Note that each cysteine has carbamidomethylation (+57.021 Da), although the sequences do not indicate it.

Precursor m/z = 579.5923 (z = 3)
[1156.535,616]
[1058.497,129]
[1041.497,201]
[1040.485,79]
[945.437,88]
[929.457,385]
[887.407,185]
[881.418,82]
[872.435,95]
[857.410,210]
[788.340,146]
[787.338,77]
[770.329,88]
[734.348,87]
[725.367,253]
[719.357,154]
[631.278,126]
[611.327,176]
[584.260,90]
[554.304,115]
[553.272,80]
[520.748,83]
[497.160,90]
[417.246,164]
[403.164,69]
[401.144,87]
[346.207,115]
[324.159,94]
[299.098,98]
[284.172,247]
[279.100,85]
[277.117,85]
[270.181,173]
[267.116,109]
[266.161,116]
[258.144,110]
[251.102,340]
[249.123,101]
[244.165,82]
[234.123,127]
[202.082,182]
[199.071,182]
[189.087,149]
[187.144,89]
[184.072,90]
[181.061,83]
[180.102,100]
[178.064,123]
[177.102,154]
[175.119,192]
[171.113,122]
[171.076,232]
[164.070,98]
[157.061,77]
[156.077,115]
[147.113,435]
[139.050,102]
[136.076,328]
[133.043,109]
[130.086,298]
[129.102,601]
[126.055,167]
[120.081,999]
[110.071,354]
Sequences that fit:
1. ESSNNFEGFNGHAAQK, high, 99%
Mods: none
Elemental formula: C73H105N23O27
Precursor mass error: +0.0 ppm
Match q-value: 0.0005
Residues whose order the peaks leave open: E1-F6, A14-Q15
Peaks accounted for: 110.071 imm(H); 120.081 imm(F); 129.102 y1-H2O; 130.086 y1-NH3; 147.113 y1; 189.087 a2; 199.071 b2-H2O; 258.144 y2-NH3; 346.207 y3; 417.246 y4; 520.748 y10-H2O 2+; 554.304 y5; 611.327 y6; 725.367 y7; 872.435 y8; 929.457 y9; 1040.485 y10-H2O; 1058.497 y10

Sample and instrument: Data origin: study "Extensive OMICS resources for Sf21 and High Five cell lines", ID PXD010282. Species listed for the study: Spodoptera frugiperda and Trichoplusia ni. Enzymatic digestion was performed using trypsin. Fragment peaks have been charge-reduced to 1+ wherever their charge could be determined.